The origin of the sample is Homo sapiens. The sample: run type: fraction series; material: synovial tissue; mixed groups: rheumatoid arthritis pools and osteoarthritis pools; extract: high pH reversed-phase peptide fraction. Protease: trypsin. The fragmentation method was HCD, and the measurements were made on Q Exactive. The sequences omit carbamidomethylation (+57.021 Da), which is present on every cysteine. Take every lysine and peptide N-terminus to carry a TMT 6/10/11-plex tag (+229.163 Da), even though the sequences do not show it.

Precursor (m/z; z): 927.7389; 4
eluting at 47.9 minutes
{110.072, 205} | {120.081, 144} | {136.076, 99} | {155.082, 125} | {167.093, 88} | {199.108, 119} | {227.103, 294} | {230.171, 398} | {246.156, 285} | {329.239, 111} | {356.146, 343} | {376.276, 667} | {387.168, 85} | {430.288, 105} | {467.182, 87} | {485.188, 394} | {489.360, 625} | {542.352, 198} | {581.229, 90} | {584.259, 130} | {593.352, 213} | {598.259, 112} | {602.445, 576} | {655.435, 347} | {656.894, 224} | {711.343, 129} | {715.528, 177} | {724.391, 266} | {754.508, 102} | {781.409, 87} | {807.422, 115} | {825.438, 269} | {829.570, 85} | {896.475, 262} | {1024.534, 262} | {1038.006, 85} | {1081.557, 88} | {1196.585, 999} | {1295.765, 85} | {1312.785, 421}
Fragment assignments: {"376.276": "y1", "489.360": "y2", "602.445": "y3", "715.528": "y4", "829.570": "y5", "1312.785": "y10", "656.894": "y10(2+)", "329.239": "b1", "430.288": "b2", "593.352": "b3", "724.391": "b4", "825.438": "b5", "896.475": "b6", "1024.534": "b7", "1081.557": "b8", "1196.585": "b9", "1295.765": "y10-NH3", "807.422": "b5-H2O", "155.082": "internal-PG", "199.108": "internal-PE-CO", "227.103": "internal-PE", "356.146": "internal-PEE", "485.188": "internal-PEEE", "584.259": "internal-PEEEV", "598.259": "internal-PGSQNN", "136.076": "immonium Y", "230.171": "cleaved tag"}
Potential peptides: {"VTYMTAQGDPEEEVIGTVM[+15.9949]VPGSQNNLLLK": "65%", "VTYMTAQGDP[+15.9949]EEEVIGTVMVPGSQNNLLLK": "35%"}
The peaks do not settle the modification site.